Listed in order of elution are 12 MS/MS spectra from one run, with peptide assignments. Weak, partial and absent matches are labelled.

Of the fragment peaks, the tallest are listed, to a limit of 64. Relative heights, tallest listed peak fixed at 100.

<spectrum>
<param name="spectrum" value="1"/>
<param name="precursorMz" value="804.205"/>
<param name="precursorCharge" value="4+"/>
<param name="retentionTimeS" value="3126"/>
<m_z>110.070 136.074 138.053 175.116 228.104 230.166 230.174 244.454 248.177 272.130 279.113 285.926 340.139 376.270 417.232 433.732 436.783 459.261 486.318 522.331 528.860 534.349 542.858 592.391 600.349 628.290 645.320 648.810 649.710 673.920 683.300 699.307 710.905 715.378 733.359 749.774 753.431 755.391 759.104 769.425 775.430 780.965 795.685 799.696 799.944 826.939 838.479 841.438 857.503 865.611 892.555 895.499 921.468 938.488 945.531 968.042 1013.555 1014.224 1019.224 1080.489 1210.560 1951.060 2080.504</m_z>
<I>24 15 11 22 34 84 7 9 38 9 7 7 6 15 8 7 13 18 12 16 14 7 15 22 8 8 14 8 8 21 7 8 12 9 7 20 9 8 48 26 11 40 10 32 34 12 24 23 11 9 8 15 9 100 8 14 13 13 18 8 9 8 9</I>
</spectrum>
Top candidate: [TMT6plex]-RK[TMT6plex]EVIVYVDDNQK[TMT6plex]PPVGEGLNR with an M+1 precursor
Posterior probability: 99%
Neutral mass: 3212.791 Da (M+1 peak)
Annotation:
136.07  Imm-Y
175.12  y1+
230.17  intact tag
272.13  y2-NH3+
436.78  b3++
459.26  y4+
486.32  b4++
534.35  b5-NH3++
542.86  b5++
592.39  b6++
628.29  y6-NH3+
645.32  y6+
673.92  b7++
715.38  int. DNQK[TMT6plex]
759.10  b13+++
769.43  y12++
780.97  b9++
799.70  parent-NH3++++
799.94  parent-NH3++++ isotope
826.94  y13++
838.48  b10++
841.44  y8+
895.50  b11++
921.47  y9-NH3+
938.49  y9+
1013.56  b21+++

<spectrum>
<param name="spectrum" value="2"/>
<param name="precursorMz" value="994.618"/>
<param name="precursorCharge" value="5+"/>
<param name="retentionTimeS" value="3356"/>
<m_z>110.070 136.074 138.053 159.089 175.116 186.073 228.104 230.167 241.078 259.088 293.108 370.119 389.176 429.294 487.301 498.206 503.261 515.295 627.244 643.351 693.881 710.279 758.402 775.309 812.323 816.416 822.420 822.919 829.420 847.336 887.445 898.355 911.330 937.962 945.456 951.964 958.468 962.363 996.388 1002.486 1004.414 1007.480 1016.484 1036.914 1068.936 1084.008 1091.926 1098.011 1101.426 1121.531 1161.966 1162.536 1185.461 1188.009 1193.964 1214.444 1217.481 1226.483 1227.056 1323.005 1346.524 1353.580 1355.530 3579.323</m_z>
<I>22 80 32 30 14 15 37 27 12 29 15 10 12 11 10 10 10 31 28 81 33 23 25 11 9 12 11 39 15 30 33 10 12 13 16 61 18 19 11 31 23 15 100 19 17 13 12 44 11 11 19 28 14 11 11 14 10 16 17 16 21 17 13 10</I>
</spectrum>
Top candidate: [TMT6plex]-EGVQWEAK[TMT6plex]EEEEEYEEEGEEGEK[TMT6plex]EEEDDHM[Oxidation]EYC[Carbamidomethyl]R with an M+1 precursor
Posterior probability: 90%
Neutral mass: 4968.054 Da (M+1 peak)
Annotation:
110.07  Imm-H
136.07  Imm-Y
159.09  Imm-W
175.12  y1+
230.17  intact tag
241.08  int. EE-H2O
259.09  int. EE
293.11  int. EY
429.29  int. AK[TMT6plex]
487.30  a3+
498.21  y3+
515.30  b3+
627.24  y4+
643.35  b4+
693.88  b8++
710.28  y5-CH4SO+
758.40  b9++
822.92  b10++
829.42  b5+
847.34  y6-CH4SO+
887.45  b11++
911.33  y6+
951.96  b12++
958.47  b6+
962.36  y7-CH4SO+
1007.48  b13-H2O++
1016.48  b13++
1091.93  y15-H2O++
1098.01  b14++
1161.97  y17-CH4SO++
1162.54  b15++
1185.46  y17-NH3++
1193.96  y17++
1227.06  b16++
1323.01  y19++

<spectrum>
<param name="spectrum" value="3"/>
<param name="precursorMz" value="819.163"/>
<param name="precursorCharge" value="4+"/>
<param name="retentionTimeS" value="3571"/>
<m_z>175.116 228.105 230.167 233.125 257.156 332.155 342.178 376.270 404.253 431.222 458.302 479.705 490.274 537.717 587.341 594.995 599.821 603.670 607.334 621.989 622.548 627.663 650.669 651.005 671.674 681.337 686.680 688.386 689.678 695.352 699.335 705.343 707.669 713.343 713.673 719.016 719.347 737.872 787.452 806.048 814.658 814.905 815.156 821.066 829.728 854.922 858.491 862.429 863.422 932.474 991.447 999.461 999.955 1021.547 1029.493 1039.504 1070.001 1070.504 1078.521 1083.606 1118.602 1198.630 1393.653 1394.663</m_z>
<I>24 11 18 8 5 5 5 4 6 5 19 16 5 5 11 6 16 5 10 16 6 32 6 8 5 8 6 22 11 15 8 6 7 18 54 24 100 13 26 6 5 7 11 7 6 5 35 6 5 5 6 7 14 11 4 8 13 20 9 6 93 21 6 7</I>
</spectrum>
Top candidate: [TMT6plex]-K[TMT6plex]GYFEDRRPSAN[Deamidated]C[Carbamidomethyl]DPYAVTEAIVR
Posterior probability: 70%
Could also be: [TMT6plex]-K[TMT6plex]GYFEDR[Deamidated]RPSANC[Carbamidomethyl]DPYAVTEAIVR (5%)
Localization is not certain.
Neutral mass: 3272.623 Da
Annotation for the first candidate:
175.12  y1+
230.17  intact tag
257.16  y2-NH3+
332.16  int. PYA
404.25  b3++
431.22  int. PYAV
458.30  y4+
587.34  y5+
599.82  b6++
627.66  b12+++
688.39  y6+
719.35  b14+++
787.45  y7+
806.05  b16+++
814.66  parent-H2O++++
814.91  parent-NH3++++
815.16  parent-NH3++++ isotope
829.73  b17+++
858.49  y8+
932.47  b12-NH3++
1021.55  y9+
1029.49  y18-H2O++
1070.00  b14-NH3++
1070.50  b14-NH3++ isotope
1078.52  b14++
1083.61  b5+
1118.60  y10+
1198.63  b6+
1393.65  y12+
1394.66  y12+ isotope

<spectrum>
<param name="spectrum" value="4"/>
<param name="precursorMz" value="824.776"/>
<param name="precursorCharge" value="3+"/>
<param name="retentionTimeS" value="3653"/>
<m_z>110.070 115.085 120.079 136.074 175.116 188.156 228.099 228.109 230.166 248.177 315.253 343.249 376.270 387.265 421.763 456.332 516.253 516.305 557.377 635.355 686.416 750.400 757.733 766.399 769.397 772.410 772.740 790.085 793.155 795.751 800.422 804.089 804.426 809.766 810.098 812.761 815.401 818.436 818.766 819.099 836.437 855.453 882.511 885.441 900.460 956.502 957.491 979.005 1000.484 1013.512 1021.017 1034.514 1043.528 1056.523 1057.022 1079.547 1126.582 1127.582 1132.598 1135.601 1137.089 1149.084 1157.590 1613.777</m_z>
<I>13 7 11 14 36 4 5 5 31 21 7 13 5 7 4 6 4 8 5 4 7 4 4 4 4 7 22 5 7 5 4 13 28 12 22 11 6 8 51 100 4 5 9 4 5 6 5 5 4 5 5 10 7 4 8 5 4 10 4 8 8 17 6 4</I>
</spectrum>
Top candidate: [TMT6plex]-ILTERGYSFTTTAEREIVR with an M+1 precursor
Posterior probability: 99%
Neutral mass: 2471.306 Da (M+1 peak)
Annotation:
120.08  Imm-F
136.07  Imm-Y
175.12  y1+
230.17  intact tag
315.25  a1+
343.25  b1+
387.27  y3+
421.76  b5++
456.33  b2+
516.31  y4+
557.38  b3+
686.42  b4+
800.42  b12++
815.40  y14++
818.44  parent-H2O+++
818.77  parent-NH3+++
819.10  parent-NH3+++ isotope
855.45  y7-NH3+
882.51  b6-NH3+
900.46  b14++
956.50  y8-NH3+
1034.51  b16-NH3++
1056.52  y18-NH3++
1057.02  y18-NH3++ isotope
1132.60  b8-NH3+

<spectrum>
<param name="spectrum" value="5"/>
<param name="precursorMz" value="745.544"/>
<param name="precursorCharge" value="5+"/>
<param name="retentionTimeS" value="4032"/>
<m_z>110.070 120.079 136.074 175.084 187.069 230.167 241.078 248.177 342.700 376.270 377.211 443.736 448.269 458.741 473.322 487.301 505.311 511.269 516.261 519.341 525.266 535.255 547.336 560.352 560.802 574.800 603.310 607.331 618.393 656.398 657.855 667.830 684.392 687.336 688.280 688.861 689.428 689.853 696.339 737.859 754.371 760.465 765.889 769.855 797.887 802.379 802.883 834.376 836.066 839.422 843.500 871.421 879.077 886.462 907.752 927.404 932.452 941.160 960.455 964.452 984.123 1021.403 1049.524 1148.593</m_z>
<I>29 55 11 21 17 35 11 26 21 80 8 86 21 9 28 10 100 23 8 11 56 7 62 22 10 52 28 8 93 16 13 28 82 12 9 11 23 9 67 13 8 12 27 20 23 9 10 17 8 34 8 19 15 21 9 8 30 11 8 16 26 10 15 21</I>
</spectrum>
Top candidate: [TMT6plex]-AFVHW[Oxidation]YVGEGM[Dioxidation]EEGEFSEAREDMAALEK[TMT6plex]
Posterior probability: 90%
Neutral mass: 3722.684 Da
Annotation:
110.07  Imm-H
120.08  Imm-F
136.07  Imm-Y
187.07  int. GE
230.17  intact tag
342.70  b4++
376.27  y1+
443.74  b5++
448.27  b2+
487.30  y2-H2O+
505.31  y2+
516.26  b6-H2O++
519.34  a3+
525.27  b6++
547.34  b3+
574.80  b7++
603.31  b8++
618.39  y3+
656.40  a4+
667.83  b9++
684.39  b4+
687.34  b10-H2O++
689.43  y4+
696.34  b10++
737.86  y11-NH3++
760.47  y5+
886.46  b5+
1049.52  b6+
1148.59  b7+

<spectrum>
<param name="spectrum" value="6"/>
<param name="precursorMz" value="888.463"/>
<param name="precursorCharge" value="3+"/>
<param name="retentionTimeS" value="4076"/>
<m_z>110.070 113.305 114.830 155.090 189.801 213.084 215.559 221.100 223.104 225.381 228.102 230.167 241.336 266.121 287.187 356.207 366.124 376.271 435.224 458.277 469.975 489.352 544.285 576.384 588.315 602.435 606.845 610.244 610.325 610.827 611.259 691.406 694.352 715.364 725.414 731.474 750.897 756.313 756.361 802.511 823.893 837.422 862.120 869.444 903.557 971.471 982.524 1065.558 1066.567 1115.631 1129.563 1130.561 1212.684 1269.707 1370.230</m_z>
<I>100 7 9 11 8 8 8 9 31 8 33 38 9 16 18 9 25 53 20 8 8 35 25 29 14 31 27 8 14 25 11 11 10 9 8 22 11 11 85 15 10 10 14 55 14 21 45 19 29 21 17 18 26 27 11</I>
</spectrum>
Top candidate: [TMT6plex]-GS[Dehydrated]TSPDLLM[Oxidation]HQGPPDTAEIIK[TMT6plex]
Posterior probability: 55%
Could also be: [TMT6plex]-GSTS[Dehydrated]PDLLM[Oxidation]HQGPPDTAEIIK[TMT6plex] (15%); [TMT6plex]-GST[Dehydrated]SPDLLM[Oxidation]HQGPPDTAEIIK[TMT6plex] (10%); [TMT6plex]-GSTSPD[Dehydrated]LLM[Oxidation]HQGPPDTAEIIK[TMT6plex] (5%)
Localization is not certain.
Neutral mass: 2662.367 Da
Annotation for the first candidate:
110.07  Imm-H
213.08  int. PD
230.17  intact tag
266.12  int. HQ
287.19  b1+
356.21  b2+
376.27  y1+
489.35  y2+
544.29  b4+
602.44  y3+
606.85  y9++
611.26  int. PPDTAE
731.47  y4+
756.36  b6+
802.51  y5+
869.44  b7+
903.56  y6+
982.52  b8+
1065.56  b9-CH4SO+
1115.63  y8+
1129.56  b9+
1130.56  b9+ isotope
1212.68  y9+
1269.71  y10+

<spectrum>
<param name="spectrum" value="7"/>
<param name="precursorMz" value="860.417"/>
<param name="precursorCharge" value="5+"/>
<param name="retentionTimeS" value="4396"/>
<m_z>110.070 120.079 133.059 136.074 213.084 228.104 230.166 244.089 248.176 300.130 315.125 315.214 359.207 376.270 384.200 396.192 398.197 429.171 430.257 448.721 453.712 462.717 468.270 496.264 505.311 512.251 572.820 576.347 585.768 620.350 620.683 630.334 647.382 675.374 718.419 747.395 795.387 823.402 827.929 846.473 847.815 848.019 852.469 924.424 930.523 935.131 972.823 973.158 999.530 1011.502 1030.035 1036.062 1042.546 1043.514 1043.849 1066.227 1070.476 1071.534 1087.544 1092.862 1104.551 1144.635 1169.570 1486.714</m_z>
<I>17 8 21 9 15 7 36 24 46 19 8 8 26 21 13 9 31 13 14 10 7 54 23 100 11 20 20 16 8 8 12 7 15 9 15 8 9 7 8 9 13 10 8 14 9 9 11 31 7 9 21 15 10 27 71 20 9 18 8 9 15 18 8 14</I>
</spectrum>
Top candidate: [TMT6plex]-EHPW[Oxidation]EVM[Oxidation]PDLYFYRDPEEIEK[TMT6plex]EEQAAAEK[TMT6plex]
Posterior probability: 65%
Could also be: [TMT6plex]-EHP[Oxidation]WEVM[Oxidation]PDLYFYRDPEEIEK[TMT6plex]EEQAAAEK[TMT6plex] (5%)
Localization is not certain.
Neutral mass: 4297.049 Da
Annotation for the first candidate:
110.07  Imm-H
120.08  Imm-F
136.07  Imm-Y
213.08  int. PD
230.17  intact tag
300.13  int. PW[Oxidation]
359.21  b1+
376.27  y1+
398.20  b4++
429.17  int. PW[Oxidation]E
453.71  b5-H2O++
462.72  b5++
468.27  a2+
496.26  b2+
505.31  y2+
512.25  b6++
576.35  y3+
585.77  b7++
647.38  y4+
718.42  y5+
795.39  b4+
846.47  y6+
852.47  y11++
924.42  b5+
935.13  y19+++
972.82  y20+++
973.16  y20+++ isotope
1030.04  y14++
1043.51  y22+++
1043.85  y22+++ isotope
1087.54  y15++
1104.55  y8+

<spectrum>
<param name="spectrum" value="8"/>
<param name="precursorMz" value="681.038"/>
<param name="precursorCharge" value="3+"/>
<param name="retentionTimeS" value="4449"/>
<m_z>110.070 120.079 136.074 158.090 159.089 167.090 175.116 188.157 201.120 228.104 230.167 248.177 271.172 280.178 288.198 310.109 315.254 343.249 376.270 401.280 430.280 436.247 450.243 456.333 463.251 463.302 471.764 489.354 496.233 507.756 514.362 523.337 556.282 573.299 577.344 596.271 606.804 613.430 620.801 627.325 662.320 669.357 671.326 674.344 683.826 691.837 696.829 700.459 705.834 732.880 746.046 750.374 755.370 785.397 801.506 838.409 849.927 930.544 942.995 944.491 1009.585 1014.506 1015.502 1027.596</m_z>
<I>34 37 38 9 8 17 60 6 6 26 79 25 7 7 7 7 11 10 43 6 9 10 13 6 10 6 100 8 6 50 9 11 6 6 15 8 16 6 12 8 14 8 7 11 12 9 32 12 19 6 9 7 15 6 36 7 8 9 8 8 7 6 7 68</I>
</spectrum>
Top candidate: [TMT6plex]-LSFQH[Carbamidomethyl]DPETSVLILR
Posterior probability: 75%
Neutral mass: 2040.092 Da
Annotation:
110.07  Imm-H
120.08  Imm-F
158.09  y1-NH3+
175.12  y1+
230.17  intact tag
271.17  y2-NH3+
288.20  y2+
310.11  int. H[Carbamidomethyl]D
315.25  a1+
343.25  b1+
401.28  y3+
430.28  b2+
450.24  b5++
507.76  b6++
514.36  y4+
556.28  b7++
577.34  b3+
613.43  y5+
620.80  b8++
627.33  int. PETSVL
662.32  b9-H2O++
671.33  b9++
700.46  y6+
705.83  b10-H2O++
732.88  y12++
755.37  b11-H2O++
801.51  y7+
849.93  y14++
930.54  y8+
1009.59  y9-H2O+
1014.51  b6+
1015.50  b6+ isotope
1027.60  y9+

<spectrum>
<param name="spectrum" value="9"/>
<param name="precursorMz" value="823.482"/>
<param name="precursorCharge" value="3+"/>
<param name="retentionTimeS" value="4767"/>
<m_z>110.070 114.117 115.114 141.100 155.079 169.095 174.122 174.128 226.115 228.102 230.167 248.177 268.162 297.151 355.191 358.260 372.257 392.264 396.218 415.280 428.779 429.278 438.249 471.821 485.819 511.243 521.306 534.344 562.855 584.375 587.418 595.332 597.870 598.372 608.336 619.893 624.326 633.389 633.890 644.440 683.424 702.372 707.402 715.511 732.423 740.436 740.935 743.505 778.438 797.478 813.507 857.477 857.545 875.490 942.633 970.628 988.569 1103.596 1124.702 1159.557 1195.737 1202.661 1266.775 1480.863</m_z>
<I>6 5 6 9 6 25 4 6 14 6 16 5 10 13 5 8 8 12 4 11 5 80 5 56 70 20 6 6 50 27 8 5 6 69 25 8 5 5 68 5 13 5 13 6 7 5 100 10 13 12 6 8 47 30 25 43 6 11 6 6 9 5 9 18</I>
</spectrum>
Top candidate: none found
Neutral mass: 2467.424 Da

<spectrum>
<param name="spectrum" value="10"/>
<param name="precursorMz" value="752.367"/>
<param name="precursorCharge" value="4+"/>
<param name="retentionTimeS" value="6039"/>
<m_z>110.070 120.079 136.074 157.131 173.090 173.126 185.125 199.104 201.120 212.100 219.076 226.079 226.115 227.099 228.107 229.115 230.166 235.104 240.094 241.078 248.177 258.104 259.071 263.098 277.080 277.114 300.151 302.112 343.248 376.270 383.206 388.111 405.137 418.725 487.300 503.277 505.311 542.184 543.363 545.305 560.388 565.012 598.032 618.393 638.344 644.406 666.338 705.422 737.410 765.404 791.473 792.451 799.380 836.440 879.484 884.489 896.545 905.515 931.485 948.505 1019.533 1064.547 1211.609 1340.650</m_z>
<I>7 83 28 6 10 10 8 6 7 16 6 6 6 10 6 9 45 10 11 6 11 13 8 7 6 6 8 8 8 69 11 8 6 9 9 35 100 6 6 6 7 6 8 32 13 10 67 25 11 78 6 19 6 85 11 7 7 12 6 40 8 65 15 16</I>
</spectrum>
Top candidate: [TMT6plex]-LC[Carbamidomethyl]YVALDFEQEM[Oxidation]ATAAS[Dehydrated]SSSLEK[TMT6plex]
Posterior probability: 85%
Neutral mass: 3005.439 Da
Annotation:
120.08  Imm-F
136.07  Imm-Y
157.13  int. AL-CO
173.09  int. AT
173.13  int. SL-CO
185.13  int. AL
201.12  int. SL
212.10  int. AAS[Dehydrated]
219.08  int. M[Oxidation]A
229.12  int. LD
230.17  intact tag
235.10  int. DF-CO
240.09  int. EQ-H2O
258.10  int. EQ
259.07  int. EM[Oxidation]-H2O
263.10  int. DF
277.08  int. EM[Oxidation]
277.11  int. FE
300.15  int. ALD
343.25  b1+
376.27  y1+
405.14  int. QEM[Oxidation]
487.30  y2-H2O+
503.28  b2+
505.31  y2+
618.39  y3+
638.34  a3+
666.34  b3+
705.42  y4+
737.41  a4+
765.40  b4+
792.45  y5+
836.44  b5+
879.48  y6+
931.49  y7-NH3+
948.51  y7+
1019.53  y8+
1064.55  b7+
1211.61  b8+
1340.65  b9+

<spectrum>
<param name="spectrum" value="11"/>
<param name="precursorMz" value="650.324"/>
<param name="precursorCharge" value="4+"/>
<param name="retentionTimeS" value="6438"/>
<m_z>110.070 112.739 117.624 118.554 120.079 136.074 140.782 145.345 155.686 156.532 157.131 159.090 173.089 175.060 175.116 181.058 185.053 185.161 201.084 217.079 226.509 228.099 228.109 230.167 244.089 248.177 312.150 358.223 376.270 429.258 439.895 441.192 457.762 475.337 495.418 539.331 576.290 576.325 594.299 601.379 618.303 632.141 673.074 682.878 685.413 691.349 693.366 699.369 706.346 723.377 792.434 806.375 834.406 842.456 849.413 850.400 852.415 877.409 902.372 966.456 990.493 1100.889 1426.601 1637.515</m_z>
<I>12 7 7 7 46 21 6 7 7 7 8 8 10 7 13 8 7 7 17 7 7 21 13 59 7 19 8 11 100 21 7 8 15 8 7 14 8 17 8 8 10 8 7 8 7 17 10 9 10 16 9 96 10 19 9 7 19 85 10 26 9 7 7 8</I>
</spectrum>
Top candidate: [TMT6plex]-QAFDDAIAELDTLNEDS[Dehydrated]YK[TMT6plex]
Posterior probability: 50%
Could also be: [TMT6plex]-QAFDDAIAELDTLNED[Dehydrated]SYK[TMT6plex] (35%)
Localization is not certain.
Neutral mass: 2597.267 Da
Annotation for the first candidate:
120.08  Imm-F
136.07  Imm-Y
173.09  int. AE-CO
185.05  int. DS[Dehydrated]
201.08  int. AE
217.08  int. DT
230.17  intact tag
244.09  int. NE
358.22  b1+
376.27  y1+
429.26  b2+
539.33  y2+
576.33  b3+
691.35  b4+
706.35  y4-NH3+
723.38  y4+
806.38  b5+
834.41  y5-H2O+
849.41  a6+
852.42  y5+
877.41  b6+
966.46  y6+
990.49  b7+

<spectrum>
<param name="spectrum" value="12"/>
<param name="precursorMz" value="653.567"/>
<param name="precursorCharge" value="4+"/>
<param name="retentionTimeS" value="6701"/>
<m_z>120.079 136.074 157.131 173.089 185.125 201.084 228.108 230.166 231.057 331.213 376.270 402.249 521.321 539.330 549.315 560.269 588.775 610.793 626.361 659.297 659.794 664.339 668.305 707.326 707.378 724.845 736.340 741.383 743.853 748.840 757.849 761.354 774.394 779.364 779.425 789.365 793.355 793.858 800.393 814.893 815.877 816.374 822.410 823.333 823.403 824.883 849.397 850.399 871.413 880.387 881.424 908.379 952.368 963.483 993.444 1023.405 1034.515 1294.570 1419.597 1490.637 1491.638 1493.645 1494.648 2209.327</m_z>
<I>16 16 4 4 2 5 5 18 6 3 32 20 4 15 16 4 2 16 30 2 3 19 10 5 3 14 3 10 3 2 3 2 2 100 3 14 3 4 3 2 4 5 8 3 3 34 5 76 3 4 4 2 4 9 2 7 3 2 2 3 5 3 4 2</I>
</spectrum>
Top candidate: no reliable match
Neutral mass: 2610.239 Da

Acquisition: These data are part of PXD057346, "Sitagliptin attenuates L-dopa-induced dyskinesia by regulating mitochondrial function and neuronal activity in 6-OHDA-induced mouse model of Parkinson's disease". The material is from Mus musculus. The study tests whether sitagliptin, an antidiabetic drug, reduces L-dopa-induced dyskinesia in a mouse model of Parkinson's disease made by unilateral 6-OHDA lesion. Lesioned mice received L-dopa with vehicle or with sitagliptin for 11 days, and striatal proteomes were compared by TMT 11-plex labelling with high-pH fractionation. Recorded for this sample: run type: fraction series; material: striatum; mixed conditions: vehicle + L-dopa and sitagliptin + L-dopa; fraction: fraction 07. Peptides were generated by digestion with trypsin. Setup: Orbitrap Exploris 240, HCD.